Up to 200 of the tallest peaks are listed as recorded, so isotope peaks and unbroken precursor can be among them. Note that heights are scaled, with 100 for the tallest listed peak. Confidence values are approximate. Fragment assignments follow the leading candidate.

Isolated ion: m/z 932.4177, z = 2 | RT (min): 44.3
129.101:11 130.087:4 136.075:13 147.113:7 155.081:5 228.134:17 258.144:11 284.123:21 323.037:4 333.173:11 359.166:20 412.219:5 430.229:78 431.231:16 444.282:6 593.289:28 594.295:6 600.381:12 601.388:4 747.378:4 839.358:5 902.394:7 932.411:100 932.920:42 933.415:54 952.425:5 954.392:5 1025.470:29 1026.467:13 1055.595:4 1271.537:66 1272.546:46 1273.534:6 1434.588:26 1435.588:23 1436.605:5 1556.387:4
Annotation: y1 +K (147.11); y3 +GE (333.17); y4 +P (430.23); y5 +Y (593.29); y7 +MD (839.36); y8 +D (954.39); b3 +RSD (359.17); b6 +LQF (747.38); b8 +YD (1025.47); b10 +MD (1271.54); b11 +Y (1434.59); y1-H2O (129.10); y1-NH3 (130.09); y2-H2O (258.14); y4-H2O (412.22); p(2+) (932.41); internal PG (155.08); internal PGE (284.12); Y immonium (136.08); y4 isotope (431.23); y5 isotope (594.30); p(2+) isotope (932.92); p(2+) 2nd isotope (933.42); b8 isotope (1026.47); b10 isotope (1272.55); b11 isotope (1435.59)
Plausible peptides:
1) RSDLQFYDMDYPGEK 99%
Molecular formula: C82H118N20O28S
Monoisotopic mass: 1862.8145 Da
Mass error: +3.4 ppm
Share of listed intensity explained: 90%
Bond coverage: 8 of 14
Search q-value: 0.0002
Protein's organism: Saccharomyces cerevisiae
Stretches of unproven order: R1-D3, L4-F6, M9-D10, G13-E14

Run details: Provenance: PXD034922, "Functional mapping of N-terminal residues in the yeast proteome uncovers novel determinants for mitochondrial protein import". The sample comes from Saccharomyces cerevisiae. Sample conditions: strain: BY4741; material: cells; genotype: ARD1-protein A tagged; treatment: bait Ard1p (NatA); extract: IgG affinity purification of translating ribosomes (sel-TRAP). Digestion: trypsin. The instrument was Q Exactive, and the fragmentation method was HCD.